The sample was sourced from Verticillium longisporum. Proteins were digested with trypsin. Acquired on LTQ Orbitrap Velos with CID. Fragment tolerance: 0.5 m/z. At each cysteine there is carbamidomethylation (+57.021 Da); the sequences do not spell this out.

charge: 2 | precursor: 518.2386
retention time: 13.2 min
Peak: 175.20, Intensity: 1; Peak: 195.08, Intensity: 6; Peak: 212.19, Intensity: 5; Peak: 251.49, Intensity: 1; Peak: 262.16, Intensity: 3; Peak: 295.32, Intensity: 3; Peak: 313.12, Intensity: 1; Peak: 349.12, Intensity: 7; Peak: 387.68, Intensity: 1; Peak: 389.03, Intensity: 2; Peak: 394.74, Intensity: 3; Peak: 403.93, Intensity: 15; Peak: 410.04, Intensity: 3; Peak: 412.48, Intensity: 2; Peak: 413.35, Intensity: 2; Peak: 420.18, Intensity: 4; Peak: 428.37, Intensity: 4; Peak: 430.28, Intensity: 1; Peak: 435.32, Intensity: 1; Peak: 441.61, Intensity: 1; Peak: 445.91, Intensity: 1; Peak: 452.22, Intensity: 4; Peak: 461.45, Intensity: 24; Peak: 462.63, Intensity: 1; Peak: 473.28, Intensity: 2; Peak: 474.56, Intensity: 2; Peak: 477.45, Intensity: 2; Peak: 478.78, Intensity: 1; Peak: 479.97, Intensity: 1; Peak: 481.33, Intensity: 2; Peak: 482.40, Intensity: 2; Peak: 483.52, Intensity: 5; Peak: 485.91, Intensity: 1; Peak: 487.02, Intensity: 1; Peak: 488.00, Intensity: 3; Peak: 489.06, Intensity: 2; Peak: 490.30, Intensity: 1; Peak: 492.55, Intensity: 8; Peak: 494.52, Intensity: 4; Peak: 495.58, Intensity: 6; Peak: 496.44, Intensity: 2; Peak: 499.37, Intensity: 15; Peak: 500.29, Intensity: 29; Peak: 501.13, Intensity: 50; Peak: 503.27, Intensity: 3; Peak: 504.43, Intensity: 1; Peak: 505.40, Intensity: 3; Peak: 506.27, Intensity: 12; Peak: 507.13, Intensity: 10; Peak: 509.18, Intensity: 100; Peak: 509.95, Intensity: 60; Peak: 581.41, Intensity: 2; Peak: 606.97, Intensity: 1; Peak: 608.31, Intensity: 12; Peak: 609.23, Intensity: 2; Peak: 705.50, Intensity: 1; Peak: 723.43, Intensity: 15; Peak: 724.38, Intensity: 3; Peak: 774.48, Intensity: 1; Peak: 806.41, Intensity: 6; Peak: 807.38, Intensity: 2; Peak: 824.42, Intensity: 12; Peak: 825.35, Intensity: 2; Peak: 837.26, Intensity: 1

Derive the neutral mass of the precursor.
Multiplying (m/z − 1.00728) by 2 gives a neutral mass of 1034.463 Da.

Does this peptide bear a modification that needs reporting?
The answer is no.

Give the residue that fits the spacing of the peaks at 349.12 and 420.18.
The match is alanine (A): gap 71.06, residue mass 71.04.

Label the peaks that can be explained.
262.16 -> y2 | 349.12 -> y3 | 420.18 -> y4 | 608.31 -> y6 | 723.43 -> y7 | 824.42 -> y8 | 461.45 -> y9^2 | 212.19 -> b2 | 428.37 -> b4 | 806.41 -> y8-H2O | 403.93 -> y8-H2O^2 | 195.08 -> b2-NH3 | 295.32 -> b3-H2O | 410.04 -> b4-H2O | 509.18 -> p-H2O^2 | 609.23 -> y6 iso1 | 724.38 -> y7 iso1 | 825.35 -> y8 iso1

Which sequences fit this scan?
* NPTDTSASSR (confidence 0.99)